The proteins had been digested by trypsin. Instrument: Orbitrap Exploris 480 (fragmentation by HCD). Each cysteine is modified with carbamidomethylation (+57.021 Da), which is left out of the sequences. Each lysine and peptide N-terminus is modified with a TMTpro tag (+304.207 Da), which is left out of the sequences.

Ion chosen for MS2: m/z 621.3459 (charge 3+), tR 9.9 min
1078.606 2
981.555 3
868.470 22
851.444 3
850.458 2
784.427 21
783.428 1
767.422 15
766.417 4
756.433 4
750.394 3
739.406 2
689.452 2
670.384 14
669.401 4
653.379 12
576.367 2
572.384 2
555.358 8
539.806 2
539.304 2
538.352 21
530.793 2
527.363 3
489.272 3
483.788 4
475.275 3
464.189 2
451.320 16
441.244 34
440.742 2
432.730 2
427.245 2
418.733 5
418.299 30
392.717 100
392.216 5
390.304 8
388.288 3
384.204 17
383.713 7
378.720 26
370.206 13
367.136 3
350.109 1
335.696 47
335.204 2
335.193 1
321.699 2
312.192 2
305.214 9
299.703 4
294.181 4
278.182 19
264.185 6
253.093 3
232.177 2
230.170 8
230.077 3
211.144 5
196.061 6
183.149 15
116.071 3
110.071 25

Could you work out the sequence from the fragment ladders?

The 3+ precursor at m/z 621.3459 corresponds to a neutral mass of 1861.016 Da.

Stepping through the y ions from the C-terminus, beginning from water plus a proton (19.018):
y1 451.320: +432.302 = K(+304.21)
y2 538.352: +87.032 = S
y3 653.379: +115.027 = D
y4 767.422: +114.043 = N
y5 868.470: +101.048 = T
y6 981.555: +113.085 = L/I
y7 1078.606: +97.051 = P
The whole peptide (MH+) lies 783.42 above the last y ion, matching residues not identified by this step

b-ion ladder, read starting at the N-terminus, from a single proton (1.007):
b1 418.299: +417.292 = L/I with the terminal +304.21
b2 555.358: +137.059 = H
b3 670.384: +115.026 = D
b4 784.427: +114.043 = N

LHDNPLTNDSK is the matched peptide, and its calculated mass is 1861.019 Da. These steps cannot tell L from I.

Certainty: 0.99
Assigned peaks: y1 451.320, y2 538.352, y3 653.379, y4 767.422, y5 868.470, y6 981.555, y7 1078.606, y7++ 539.806, b1 418.299, b2 555.358, b2++ 278.182, b3 670.384, b3++ 335.696, b4 784.427, b4++ 392.717, b5++ 441.244, y4-NH3 750.394, y5-H2O 850.458, y5-NH3 851.444, b4-H2O 766.417, b4-H2O++ 383.713, b4-NH3++ 384.204, b5-NH3++ 432.730, b6-NH3++ 489.272, b7-H2O++ 539.304, a1 390.304, a2 527.363, a4 756.433, internal PL-CO 183.149, internal PL 211.144, internal DN 230.077, internal HD 253.093, internal PLT-H2O 294.181, internal PLT 312.192, internal HDN 367.136, internal HDNP 464.189, imm(H) 110.071, cleaved tag 305.214